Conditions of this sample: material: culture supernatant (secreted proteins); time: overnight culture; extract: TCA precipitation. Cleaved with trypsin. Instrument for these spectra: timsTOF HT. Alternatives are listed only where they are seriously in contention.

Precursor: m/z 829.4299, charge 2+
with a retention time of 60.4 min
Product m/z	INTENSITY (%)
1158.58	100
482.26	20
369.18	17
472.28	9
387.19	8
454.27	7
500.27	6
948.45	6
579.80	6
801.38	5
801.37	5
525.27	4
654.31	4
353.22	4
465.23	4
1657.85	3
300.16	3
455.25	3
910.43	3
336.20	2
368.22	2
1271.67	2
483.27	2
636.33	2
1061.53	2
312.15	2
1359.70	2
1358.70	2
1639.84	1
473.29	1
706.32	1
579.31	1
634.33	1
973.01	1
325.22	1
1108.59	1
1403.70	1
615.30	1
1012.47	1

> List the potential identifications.
GIESIPLFFENYTK - confident

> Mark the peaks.
300.16	b(3)
369.18	b(4)-H2O
387.19	b(4)
472.28	a(5)
482.26	b(5)-H2O
500.27	b(5)
525.27	y(4)
579.31	b(6)-H2O
579.80	y(9) 2+
636.33	y(10) 2+
654.31	y(5)
801.37	y(6)
948.45	y(7)
1061.53	y(8)
1158.58	y(9)
1271.67	y(10)
1358.70	y(11)
1359.70	y(11) isotope
1657.85	parent